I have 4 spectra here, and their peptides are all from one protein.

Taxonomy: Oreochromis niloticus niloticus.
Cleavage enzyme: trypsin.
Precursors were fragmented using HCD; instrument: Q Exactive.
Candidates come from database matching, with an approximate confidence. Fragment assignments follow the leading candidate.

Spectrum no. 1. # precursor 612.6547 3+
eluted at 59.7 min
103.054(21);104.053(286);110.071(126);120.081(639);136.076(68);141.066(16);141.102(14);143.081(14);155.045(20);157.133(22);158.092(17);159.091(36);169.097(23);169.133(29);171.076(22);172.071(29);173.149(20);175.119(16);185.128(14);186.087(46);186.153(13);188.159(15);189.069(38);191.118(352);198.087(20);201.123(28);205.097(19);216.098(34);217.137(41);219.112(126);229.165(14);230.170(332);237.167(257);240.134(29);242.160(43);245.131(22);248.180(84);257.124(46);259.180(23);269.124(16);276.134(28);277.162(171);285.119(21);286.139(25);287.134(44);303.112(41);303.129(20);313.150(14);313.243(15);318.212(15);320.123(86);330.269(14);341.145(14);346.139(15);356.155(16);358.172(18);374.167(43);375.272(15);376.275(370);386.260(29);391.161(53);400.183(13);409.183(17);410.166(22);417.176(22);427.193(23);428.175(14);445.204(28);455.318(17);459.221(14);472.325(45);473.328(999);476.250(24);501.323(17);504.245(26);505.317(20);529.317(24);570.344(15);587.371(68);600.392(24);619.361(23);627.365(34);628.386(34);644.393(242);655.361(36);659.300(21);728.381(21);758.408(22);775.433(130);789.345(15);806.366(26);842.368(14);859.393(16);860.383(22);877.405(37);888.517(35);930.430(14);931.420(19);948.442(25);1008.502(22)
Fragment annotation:
376.275	y1 +K[TMT6plex]
473.328	y2 +P
237.167	y2++
587.371	y3 +N
644.393	y4 +G
775.433	y5 +M
888.517	y6 +I
219.112	b2 +AF
276.134	b3 +G
391.161	b4 +D
504.245	b5 +L
806.366	b8 +STN
877.405	b9 +A
948.442	b10 +A
455.318	y2-H2O
570.344	y3-NH3
627.365	y4-NH3
758.408	y5-NH3
789.345	b8-NH3
859.393	b9-H2O
860.383	b9-NH3
930.430	b10-H2O
931.420	b10-NH3
191.118	a2
476.250	a5
143.081	int. AA
157.133	int. AI-CO
158.092	int. NA-CO
172.071	int. GN
185.128	int. AI
186.087	int. NA
189.069	int. MG
198.087	int. TN-H2O
201.123	int. LS
205.097	int. FG
216.098	int. TN
217.137	int. IM-CO
245.131	int. IM
257.124	int. NAA
269.124	int. GNP
285.119	int. STN-H2O
286.139	int. GDL
287.134	int. TNA
303.112	int. MGN
303.129	int. STN
320.123	int. FGD
358.172	int. TNAA
374.167	int. STNA
104.053	imm. M
120.081	imm. F
230.170	whole tag
Leading candidate: AFGDLSTNAAIMGNPK[TMT6plex], probability 0.99

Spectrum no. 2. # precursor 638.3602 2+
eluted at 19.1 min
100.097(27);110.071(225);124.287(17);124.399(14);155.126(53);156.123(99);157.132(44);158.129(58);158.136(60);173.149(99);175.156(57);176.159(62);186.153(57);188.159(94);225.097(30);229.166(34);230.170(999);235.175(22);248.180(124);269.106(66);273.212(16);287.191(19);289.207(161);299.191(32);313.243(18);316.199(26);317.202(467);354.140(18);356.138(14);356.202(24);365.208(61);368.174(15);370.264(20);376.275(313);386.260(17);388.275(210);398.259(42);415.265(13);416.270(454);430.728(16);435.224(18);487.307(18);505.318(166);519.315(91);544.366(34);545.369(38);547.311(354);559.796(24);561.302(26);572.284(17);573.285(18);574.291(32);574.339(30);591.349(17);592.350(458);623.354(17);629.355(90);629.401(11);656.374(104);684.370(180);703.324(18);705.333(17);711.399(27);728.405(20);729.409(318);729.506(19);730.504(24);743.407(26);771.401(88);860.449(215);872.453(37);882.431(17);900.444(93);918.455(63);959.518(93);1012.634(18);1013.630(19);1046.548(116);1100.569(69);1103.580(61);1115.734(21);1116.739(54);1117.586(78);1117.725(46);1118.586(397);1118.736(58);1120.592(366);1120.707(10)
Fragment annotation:
376.275	y1 +K[TMT6plex]
505.318	y2 +E
592.350	y3 +S
729.409	y4 +H
365.208	y4++
860.449	y5 +M
430.728	y5++
959.518	y6 +V
317.202	b1 +[TMT6plex]-S
416.270	b2 +V
547.311	b3 +M
684.370	b4 +H
771.401	b5 +S
900.444	b6 +E
487.307	y2-H2O
574.339	y3-H2O
711.399	y4-H2O
356.202	y4-H2O++
398.259	b2-H2O
882.431	b6-H2O
289.207	a1
388.275	a2
519.315	a3
656.374	a4
743.407	a5
872.453	a6
629.355	p-H2O++
225.097	int. HS
269.106	int. MH
354.140	int. HSE
356.138	int. MHS
368.174	int. VMH
110.071	imm. H
230.170	whole tag
Leading candidate: [TMT6plex]-SVMHSEK[TMT6plex], probability 0.99

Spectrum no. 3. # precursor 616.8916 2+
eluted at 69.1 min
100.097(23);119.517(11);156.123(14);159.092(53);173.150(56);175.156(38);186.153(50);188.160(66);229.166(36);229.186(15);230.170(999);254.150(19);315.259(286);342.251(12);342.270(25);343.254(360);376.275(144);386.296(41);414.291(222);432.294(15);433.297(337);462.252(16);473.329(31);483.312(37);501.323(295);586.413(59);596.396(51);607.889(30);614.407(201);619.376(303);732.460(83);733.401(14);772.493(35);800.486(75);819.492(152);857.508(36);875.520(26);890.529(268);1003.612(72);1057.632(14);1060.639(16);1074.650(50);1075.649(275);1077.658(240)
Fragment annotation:
376.275	y1 +K[TMT6plex]
433.297	y2 +G
619.376	y3 +W
732.460	y4 +L
819.492	y5 +S
890.529	y6 +A
343.254	b1 +[TMT6plex]-I
414.291	b2 +A
501.323	b3 +S
614.407	b4 +L
800.486	b5 +W
857.508	b6 +G
483.312	b3-H2O
596.396	b4-H2O
315.259	a1
386.296	a2
473.329	a3
586.413	a4
772.493	a5
607.889	p-H2O++
159.092	imm. W
230.170	whole tag
Leading candidate: [TMT6plex]-IASLWGK[TMT6plex], probability 0.99

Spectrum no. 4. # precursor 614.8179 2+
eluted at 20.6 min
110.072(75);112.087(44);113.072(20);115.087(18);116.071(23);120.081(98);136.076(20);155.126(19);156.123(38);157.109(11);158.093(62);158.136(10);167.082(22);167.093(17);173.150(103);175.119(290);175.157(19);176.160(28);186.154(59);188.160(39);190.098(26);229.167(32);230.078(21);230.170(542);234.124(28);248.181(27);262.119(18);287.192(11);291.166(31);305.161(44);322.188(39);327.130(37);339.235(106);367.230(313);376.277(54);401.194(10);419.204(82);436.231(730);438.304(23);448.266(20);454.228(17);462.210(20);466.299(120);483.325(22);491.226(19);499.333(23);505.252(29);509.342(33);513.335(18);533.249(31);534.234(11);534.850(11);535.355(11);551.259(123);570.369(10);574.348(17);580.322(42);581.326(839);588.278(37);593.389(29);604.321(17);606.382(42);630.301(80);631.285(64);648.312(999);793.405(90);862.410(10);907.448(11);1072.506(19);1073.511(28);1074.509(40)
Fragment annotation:
175.119	y1 +R
322.188	y2 +F
436.231	y3 +N
551.259	y4 +D
648.312	y5 +P
862.410	y7 +VD
367.230	b1 +[TMT6plex]-H
466.299	b2 +V
581.326	b3 +D
793.405	b5 +PD
907.448	b6 +N
454.228	b6++
157.109	y1-H2O
158.093	y1-NH3
305.161	y2-NH3
419.204	y3-NH3
533.249	y4-H2O
534.234	y4-NH3
630.301	y5-H2O
631.285	y5-NH3
339.235	a1
438.304	a2
230.078	int. DN
234.124	int. NF-CO
262.119	int. NF
327.130	int. PDN
110.072	imm. H
112.087	imm. R-NH3
120.081	imm. F
230.170	whole tag
Leading candidate: [TMT6plex]-HVDPDNFR, probability 0.99

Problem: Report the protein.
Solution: Hemoglobin subunit epsilon 1 (HBE1, A0A669B8U4).

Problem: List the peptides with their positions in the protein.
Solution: IASLWGK (72-78), AFGDLSTNAAIMGNPK (105-120), SVMHSEK (150-156), HVDPDNFR (158-165).

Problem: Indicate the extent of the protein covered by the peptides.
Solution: That is 38 of 208 residues, so 18%.